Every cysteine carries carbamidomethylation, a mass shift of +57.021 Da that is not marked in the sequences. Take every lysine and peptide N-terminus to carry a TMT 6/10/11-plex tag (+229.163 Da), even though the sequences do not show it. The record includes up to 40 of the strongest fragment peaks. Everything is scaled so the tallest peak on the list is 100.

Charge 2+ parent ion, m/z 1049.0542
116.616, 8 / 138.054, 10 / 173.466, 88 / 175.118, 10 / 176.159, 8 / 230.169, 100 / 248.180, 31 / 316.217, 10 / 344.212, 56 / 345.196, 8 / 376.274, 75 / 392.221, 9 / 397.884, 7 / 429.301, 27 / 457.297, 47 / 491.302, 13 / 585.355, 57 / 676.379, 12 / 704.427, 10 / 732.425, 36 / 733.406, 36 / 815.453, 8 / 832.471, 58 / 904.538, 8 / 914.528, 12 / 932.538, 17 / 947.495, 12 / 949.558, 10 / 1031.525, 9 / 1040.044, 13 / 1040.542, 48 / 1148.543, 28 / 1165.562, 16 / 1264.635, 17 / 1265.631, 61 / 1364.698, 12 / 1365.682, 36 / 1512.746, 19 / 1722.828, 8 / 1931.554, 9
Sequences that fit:
- NIQFTVW[+31.9898]DVGGQDK [90%]
PTMs: dioxidation on W7
Calculated monoisotopic mass: 2096.0944 Da
Cleavages seen: 12 of 13
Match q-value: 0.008
Protein match: ADP-ribosylation factor (CTHT_0058060, G0SCQ5)
Taxon: Chaetomium thermophilum
Peaks accounted for: tag ion 230.169 | a1 316.217 | b1 344.212 | y1 376.274 | a2 429.301 | b2 457.297 | y2 491.302 | b3 585.355 | y4 676.379 | a4 704.427 | b4 732.425 | y5 733.406 | b5-H2O 815.453 | y6 832.471 | a6 904.538 | b6-H2O 914.528 | b6 932.538 | y7 947.495 | parent-H2O++ 1040.044 | parent-NH3++ 1040.542 | y8-NH3 1148.543 | y8 1165.562 | y9 1264.635 | b8 1265.631 | b9 1364.698 | y10 1365.682 | y11 1512.746

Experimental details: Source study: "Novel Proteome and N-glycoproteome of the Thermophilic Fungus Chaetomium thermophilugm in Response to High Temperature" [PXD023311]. Taxonomy: Thermochaetoides thermophila. Conditions of this sample: strain: CGMCC 3.17990; material: mycelium; medium: CCM medium; time: 3 days growth; temperature: 30, 50 and 55 °C mixed in one TMT set; fraction: 8. The peptides come from proteins digested with trypsin. Spectra from Q Exactive Plus, fragmentation method HCD.